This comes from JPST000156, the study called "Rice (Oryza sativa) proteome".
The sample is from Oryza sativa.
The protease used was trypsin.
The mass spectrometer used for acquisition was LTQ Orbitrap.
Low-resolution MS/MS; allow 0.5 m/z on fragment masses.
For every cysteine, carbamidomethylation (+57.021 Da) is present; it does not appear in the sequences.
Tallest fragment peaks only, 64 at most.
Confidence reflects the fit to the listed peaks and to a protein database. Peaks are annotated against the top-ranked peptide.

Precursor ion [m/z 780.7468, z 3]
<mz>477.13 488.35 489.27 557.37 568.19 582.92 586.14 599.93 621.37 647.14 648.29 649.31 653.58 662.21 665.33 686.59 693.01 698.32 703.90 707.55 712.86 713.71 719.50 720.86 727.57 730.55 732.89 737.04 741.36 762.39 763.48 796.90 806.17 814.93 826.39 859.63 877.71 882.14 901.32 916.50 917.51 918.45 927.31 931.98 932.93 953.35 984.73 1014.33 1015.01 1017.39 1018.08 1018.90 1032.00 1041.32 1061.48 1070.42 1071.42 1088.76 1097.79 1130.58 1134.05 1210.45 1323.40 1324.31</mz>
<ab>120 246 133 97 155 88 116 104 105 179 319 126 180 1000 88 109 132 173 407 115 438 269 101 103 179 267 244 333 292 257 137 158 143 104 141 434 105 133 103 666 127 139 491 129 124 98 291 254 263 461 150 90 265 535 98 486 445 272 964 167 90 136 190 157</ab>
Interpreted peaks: 488.35 y4, 730.55 y6 +EL, 859.63 y7 +E, 916.50 y8 +G, 1017.39 y9 +T, 1130.58 y10 +I, 707.55 y13(2+) +PEG, 882.14 y16(2+) +VHL, 1014.33 y18(2+) +YT, 1070.42 y19(2+) +L, 477.13 b4, 1210.45 b11, 662.21 b12(2+) +I, 712.86 b13(2+) +T, 741.36 b14(2+) +G, 806.17 b15(2+) +E, 984.73 b18(2+) +ELD, 1041.32 b19(2+) +I, 1097.79 b20(2+) +I, 653.58 b12-18(2+), 703.90 b13-18(2+), 1088.76 b20-18(2+), 927.31 b17(2+) or b8, 917.51 y8 iso1
Call: AELYTVHLPEGITGEELDIIK
Estimated probability: 0.99
Formula: C106H170N24O35; Calculated monoisotopic mass: 2339.2260 Da; Explained intensity: 57%; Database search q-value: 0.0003